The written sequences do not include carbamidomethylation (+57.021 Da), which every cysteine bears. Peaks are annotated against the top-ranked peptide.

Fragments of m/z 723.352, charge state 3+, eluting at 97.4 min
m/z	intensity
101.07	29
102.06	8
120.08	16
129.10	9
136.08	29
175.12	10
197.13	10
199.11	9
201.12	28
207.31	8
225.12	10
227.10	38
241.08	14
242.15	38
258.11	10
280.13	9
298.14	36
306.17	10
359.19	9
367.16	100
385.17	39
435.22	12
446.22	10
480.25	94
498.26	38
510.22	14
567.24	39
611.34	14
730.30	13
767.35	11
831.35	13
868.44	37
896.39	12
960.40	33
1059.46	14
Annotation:
101.07	imm Q
102.06	imm E
129.10	y1-H2O
136.08	imm Y
199.11	a2
201.12	SI internal
227.10	b2
242.15	LQ internal
258.11	QE internal
280.13	b3-H2O
298.14	b3
359.19	y3-CH4SO
367.16	b4-H2O
385.17	b4
446.22	y4-CH4SO
480.25	b5-H2O
498.26	b5
510.22	y4
567.24	y5
611.34	b6
730.30	y6
767.35	y7-CH4SO
831.35	y7
868.44	b8
896.39	y8-CH4SO
960.40	y8
1059.46	y9
Top candidate: [Delta:H(2)C(2)]-EAASILQELQVETYGSM[Oxidation]EK
Estimated confidence: 90%
Modifications: an acetaldehyde adduct on the N-terminus and oxidation on M17
Calculated monoisotopic mass: 2167.0355 Da
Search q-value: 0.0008
Protein: 26S proteasome non-ATPase regulatory subunit 12 (PSMD12, O00232)
Protein positions: 161-179
Precursor neutral mass: 2167.034 Da

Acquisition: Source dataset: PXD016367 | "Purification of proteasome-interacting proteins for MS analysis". organism=Homo sapiens. Experimental condition: strain: HCT116; material: cells; genotype: PSMD6-EGFP-3xFLAG knock-in (homozygous); treatment: formaldehyde cross-linking 0.2%; extract: anti-FLAG pull-down, FLAG peptide elution. Peptides were generated by digestion with trypsin. Acquisition: HCD on Q Exactive.